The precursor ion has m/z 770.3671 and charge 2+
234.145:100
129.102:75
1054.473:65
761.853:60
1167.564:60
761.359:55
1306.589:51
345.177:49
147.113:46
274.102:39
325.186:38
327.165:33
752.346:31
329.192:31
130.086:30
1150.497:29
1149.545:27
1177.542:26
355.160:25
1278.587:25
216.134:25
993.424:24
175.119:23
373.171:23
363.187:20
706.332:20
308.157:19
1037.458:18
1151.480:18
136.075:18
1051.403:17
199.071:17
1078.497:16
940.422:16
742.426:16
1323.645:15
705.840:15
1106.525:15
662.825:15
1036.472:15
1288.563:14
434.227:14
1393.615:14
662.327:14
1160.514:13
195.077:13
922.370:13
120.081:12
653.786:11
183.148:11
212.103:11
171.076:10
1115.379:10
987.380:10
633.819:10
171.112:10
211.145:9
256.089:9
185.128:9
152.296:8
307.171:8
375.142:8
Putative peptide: ESGVINEQNLAESK + a sodium ion in place of a proton (+21.982 Da) (site open) - 45%; or ESGVINEQNIAESK + a sodium ion in place of a proton (+21.982 Da) (site open) - 45%
Peaks accounted for (best match):
y1: 147.113
y2: 234.145
y3: 363.187
y4: 434.227
y8: 940.422
y9: 1054.473
y10: 1167.564
y11 2+: 633.819
y12: 1323.645
y12 2+: 662.327
y13 2+: 705.840
b3: 274.102
b4: 373.171
b9: 993.424
b10: 1106.525
b11: 1177.542
b12: 1306.589
b13: 1393.615
y1-H2O: 129.102
y1-NH3: 130.086
y2-H2O: 216.134
y3-H2O: 345.177
y9-H2O: 1036.472
y9-NH3: 1037.458
y10-H2O: 1149.545
b2-H2O: 199.071
b3-H2O: 256.089
b4-H2O: 355.160
b11-NH3: 1160.514
b12-H2O: 1288.563
a12: 1278.587
parent-H2O 2+: 761.359
parent-NH3 2+: 761.853
internal LA: 185.128
y12 2+ M+1: 662.825

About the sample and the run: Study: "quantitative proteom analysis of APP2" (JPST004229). Source organism: Arabidopsis thaliana. The sample was digested using trypsin. Setup: Orbitrap Exploris 480, HCD.